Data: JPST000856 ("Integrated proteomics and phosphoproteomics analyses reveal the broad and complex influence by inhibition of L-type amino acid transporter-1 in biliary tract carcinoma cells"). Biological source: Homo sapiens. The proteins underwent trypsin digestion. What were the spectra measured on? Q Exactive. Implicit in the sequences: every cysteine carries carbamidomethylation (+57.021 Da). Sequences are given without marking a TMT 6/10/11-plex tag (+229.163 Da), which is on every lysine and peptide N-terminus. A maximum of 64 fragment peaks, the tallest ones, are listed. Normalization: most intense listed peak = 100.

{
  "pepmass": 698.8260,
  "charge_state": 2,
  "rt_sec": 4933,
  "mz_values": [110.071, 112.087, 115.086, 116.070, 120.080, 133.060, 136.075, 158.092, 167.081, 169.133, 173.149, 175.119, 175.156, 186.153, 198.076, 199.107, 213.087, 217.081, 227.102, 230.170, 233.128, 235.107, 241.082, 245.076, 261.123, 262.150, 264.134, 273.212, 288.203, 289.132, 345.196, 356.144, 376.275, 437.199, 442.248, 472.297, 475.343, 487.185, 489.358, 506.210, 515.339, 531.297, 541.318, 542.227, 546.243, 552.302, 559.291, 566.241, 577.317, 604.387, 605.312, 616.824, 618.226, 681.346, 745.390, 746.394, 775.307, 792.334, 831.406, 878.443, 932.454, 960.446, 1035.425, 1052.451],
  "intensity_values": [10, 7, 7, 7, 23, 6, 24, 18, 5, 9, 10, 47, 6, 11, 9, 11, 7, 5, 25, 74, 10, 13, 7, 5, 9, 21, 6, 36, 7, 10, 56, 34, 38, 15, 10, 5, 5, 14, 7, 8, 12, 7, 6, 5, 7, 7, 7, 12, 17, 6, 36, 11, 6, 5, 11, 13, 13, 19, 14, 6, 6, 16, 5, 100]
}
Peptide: DPYPEEMMR 0.99
Modifications: only the fixed ones | Formula: C57[13C]4H94N13[15N]O19S2 | Error: +0.6 ppm | Share of listed intensity explained: 62% | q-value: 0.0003 | Source protein: Tight junction protein 1 (TJP1, Q07157) | Species: Homo sapiens | Neutral mass: 1395.637 Da
Peak assignments: [(112.087, "imm(R-NH3)"), (136.075, "imm(Y)"), (158.092, "y1-NH3"), (175.119, "y1"), (199.107, "int PE-CO"), (227.102, "int PE"), (230.170, "intact tag"), (233.128, "int PY-CO"), (261.123, "int PY"), (289.132, "y2-NH3"), (345.196, "b1"), (356.144, "int PEE"), (437.199, "y3"), (442.248, "b2"), (487.185, "int PEEM"), (566.241, "y4"), (577.317, "a3"), (605.312, "b3"), (618.226, "int PEEMM"), (775.307, "y6-NH3"), (792.334, "y6"), (831.406, "b5"), (932.454, "a6"), (960.446, "b6"), (1035.425, "y8-NH3"), (1052.451, "y8")]